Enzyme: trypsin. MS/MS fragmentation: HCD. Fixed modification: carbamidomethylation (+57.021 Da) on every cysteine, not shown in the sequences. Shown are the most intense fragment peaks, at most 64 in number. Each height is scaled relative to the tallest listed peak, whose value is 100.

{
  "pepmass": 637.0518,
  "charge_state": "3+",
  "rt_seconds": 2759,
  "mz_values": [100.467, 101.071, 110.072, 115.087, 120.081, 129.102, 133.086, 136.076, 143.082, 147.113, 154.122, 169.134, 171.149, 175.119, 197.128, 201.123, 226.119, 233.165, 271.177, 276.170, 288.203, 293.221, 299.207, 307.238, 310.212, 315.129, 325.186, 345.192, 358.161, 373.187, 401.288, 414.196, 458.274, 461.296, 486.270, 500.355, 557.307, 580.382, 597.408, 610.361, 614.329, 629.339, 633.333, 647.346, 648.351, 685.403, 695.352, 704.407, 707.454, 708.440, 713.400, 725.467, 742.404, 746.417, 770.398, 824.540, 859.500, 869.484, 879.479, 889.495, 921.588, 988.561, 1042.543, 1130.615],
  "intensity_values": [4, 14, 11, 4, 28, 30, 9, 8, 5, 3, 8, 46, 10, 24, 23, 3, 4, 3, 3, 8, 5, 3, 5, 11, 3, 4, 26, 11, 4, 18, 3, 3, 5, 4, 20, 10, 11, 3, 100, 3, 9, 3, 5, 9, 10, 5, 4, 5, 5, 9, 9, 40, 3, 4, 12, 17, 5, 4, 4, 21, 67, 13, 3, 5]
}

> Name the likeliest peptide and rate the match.
FKPGAFIAGVPVQPVLIR (99%)

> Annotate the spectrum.
y5 = 597.408 | y8 = 921.588 | int(VP-CO) = 169.134 | y6 = 725.467 | imm F = 120.081 | int(PVQ) = 325.186 | y1 = 175.119 | int(VP) = 197.128 | b9 = 889.495 | b10-NH3^2+ = 486.270 | int(PGAF) = 373.187 | y7 = 824.540 | imm Q = 101.071 | b10 = 988.561 | int(PGAFIA) = 557.307 | b6 = 648.351 | y4 = 500.355 | y6-NH3 = 708.440 | b2 = 276.170 | y2 = 288.203 | b17-NH3^2+ = 859.500 | y5^2+ = 299.207 | int(QP) = 226.119 | b15-NH3^2+ = 746.417 | y8^2+ = 461.296 | y2-NH3 = 271.177 | y3 = 401.288 | int(PVL) = 310.212 | y5-NH3 = 580.382

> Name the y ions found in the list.
y1, y2, y3, y4, y5, y6, y7 and y8.

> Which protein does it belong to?
Lysophospholipid acyltransferase LPCAT4 (Lpcat4, Q6NVG1), residues 215 to 232.